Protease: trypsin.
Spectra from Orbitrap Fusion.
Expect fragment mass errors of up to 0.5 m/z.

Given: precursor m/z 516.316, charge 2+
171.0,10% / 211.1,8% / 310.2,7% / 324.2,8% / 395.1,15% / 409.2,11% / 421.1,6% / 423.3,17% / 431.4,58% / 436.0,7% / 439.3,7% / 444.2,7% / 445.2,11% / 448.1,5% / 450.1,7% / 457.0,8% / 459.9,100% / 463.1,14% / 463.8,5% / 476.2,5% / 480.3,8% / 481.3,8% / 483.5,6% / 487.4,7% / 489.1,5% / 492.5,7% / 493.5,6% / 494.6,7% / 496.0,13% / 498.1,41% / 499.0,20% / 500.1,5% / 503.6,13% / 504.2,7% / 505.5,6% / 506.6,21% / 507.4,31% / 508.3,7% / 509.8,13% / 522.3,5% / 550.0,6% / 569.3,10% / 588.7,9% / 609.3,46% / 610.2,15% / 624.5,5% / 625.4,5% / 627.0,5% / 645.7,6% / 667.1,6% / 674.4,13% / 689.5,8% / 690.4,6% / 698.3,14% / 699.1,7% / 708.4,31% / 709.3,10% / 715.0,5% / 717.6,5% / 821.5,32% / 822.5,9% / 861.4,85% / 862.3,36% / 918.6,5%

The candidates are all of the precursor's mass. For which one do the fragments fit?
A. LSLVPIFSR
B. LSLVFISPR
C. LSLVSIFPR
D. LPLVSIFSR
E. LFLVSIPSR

Answer: D

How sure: 0.99
What each peak is:
b2	211.1
b3	324.2
y3	409.2
b4	423.3
y8++	459.9
y4-H2O	504.2
p-H2O++	507.4
y4	522.3
y5	609.3
y5 M+1	610.2
y6	708.4
y6 M+1	709.3
y7	821.5
y7 M+1	822.5
y8	918.6